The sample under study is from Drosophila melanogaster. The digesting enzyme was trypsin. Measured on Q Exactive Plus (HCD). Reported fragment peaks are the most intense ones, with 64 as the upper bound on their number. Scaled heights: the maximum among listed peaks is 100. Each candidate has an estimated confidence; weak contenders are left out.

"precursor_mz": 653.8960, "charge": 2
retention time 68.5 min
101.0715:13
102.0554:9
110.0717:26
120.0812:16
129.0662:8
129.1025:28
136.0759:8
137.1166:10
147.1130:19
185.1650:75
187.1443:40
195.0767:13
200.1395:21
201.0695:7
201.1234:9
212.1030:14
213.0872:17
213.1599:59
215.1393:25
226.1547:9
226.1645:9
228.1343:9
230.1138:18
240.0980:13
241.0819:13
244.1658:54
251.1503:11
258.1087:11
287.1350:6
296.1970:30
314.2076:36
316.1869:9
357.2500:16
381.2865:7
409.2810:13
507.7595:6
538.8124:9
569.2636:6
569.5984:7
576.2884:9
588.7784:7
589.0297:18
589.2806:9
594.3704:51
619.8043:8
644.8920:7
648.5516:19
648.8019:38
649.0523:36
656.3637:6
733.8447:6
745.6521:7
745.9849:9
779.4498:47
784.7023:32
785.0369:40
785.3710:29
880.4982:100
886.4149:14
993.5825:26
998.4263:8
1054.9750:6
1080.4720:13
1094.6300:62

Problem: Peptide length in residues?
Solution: Residue count: 13.

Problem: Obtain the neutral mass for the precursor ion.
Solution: With 1.00728 as the proton mass, (m/z − 1.00728) × 2 = 1305.777 Da.

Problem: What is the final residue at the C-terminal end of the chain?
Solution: The residue is lysine (K).

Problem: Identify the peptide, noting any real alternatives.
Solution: IVTITGQPSAIAK(+8.01) (firm)

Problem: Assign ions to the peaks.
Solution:
immonium Q: 101.0715
y1-H2O: 137.1166
a2: 185.1650
b2: 213.1599
y2: 226.1645
internal-TGQ: 287.1350
b3-H2O: 296.1970
b3: 314.2076
internal-TIT: 316.1869
b4-H2O: 409.2810
y11-H2O²⁺: 538.8124
y6: 594.3704
parent-H2O²⁺: 644.8920
y8: 779.4498
y9: 880.4982
y10: 993.5825
y11: 1094.6300

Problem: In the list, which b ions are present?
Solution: b2 and b3.

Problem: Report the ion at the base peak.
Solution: m/z 880.4982: y9, the last 9 residues (TGQPSAIAK), charge 1+.

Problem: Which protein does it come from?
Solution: RNA-binding protein Pasilla (ps, A0A0B4KGY6), residues 741 to 753.